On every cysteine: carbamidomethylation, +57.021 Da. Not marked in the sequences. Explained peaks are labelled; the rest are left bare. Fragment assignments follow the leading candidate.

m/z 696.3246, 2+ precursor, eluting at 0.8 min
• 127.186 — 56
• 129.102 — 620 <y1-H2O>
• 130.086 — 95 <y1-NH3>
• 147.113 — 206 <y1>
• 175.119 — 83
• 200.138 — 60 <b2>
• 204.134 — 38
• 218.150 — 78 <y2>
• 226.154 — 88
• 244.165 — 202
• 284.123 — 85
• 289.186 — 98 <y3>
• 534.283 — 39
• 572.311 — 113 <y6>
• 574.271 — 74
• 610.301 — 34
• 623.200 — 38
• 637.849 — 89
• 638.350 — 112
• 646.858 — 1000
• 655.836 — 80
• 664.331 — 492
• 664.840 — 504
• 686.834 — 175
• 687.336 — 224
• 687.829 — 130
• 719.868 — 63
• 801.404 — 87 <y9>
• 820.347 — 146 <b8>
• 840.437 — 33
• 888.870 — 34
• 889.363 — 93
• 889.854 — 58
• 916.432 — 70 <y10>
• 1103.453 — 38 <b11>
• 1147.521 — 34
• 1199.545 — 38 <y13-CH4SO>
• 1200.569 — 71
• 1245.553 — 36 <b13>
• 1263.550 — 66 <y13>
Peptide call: KAM(+15.99)EDASAPADAAK - secure
PTMs: oxidation on M3; Theoretical neutral mass: 1390.6398 Da; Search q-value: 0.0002; Residues the ladder does not order: M3-E4, A6-A8, P9-D11

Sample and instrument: The digesting enzyme was trypsin. Peptides were fragmented with HCD.